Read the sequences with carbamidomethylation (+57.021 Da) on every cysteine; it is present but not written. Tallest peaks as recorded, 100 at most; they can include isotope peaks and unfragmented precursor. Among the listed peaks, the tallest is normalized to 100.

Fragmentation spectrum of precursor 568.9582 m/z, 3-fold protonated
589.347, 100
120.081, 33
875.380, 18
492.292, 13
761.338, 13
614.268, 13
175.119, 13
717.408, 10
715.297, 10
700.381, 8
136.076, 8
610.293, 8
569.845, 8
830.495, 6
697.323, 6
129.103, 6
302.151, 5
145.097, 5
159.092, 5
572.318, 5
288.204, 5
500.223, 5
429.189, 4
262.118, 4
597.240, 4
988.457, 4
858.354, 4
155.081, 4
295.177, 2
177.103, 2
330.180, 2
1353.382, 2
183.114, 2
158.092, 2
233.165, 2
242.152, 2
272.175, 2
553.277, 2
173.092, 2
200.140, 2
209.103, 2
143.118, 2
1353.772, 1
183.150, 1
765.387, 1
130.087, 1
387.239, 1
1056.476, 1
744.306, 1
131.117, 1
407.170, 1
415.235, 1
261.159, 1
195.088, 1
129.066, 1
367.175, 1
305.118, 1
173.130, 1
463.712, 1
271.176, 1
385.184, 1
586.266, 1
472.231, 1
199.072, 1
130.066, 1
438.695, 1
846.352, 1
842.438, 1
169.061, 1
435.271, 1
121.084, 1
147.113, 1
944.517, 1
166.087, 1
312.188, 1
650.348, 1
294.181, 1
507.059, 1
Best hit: YGHAANFNLQPGFLR
Probability: 99%
Molecular formula: C79H113N23O20
Error: -0.3 ppm
Bond coverage: 11 of 14
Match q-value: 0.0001
Assignments:
- F immonium, 120.081
- F immonium isotope, 121.084
- Y immonium, 136.076
- internal PG, 155.081
- y1-17, 158.092
- y1, 175.119
- internal GH, 195.088
- internal HA, 209.103
- internal FL-28, 233.165
- internal LQ, 242.152
- internal FL, 261.159
- internal NF, 262.118
- y2-17, 271.176
- y2, 288.204
- y5^2+, 295.177
- internal PGF, 302.151
- internal PGFL, 415.235
- b4, 429.189
- y3, 435.271
- a5, 472.231
- y4, 492.292
- b5, 500.223
- y5-17, 572.318
- y5, 589.347
- b6-17, 597.240
- b6, 614.268
- y6-17, 700.381
- y6, 717.408
- b7-17, 744.306
- b7, 761.338
- y7, 830.495
- b8-17, 858.354
- b8, 875.380
- b9, 988.457

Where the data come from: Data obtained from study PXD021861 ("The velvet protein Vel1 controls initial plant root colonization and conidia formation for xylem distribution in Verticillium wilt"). Source organism: Verticillium dahliae JR2. The study characterises the four velvet proteins of the plant-pathogenic fungus Verticillium dahliae (Vel1, Vel2, Vel3, Vos1) in development, secondary metabolism and tomato infection. For the proteomics part, GFP-tagged velvet proteins were affinity-purified from vegetative mycelium with GFP-Trap beads and compared with free GFP and wild-type controls to find interaction partners. Recorded for this sample: strain: JR2; material: mycelium; medium: potato dextrose medium; time: 72 h growth; extract: GFP-Trap affinity pull-down. The proteins had been digested by trypsin. Analysis was carried out on Q Exactive HF. Processing: isotope clusters collapsed and converted to charge 1; other peaks left as measured.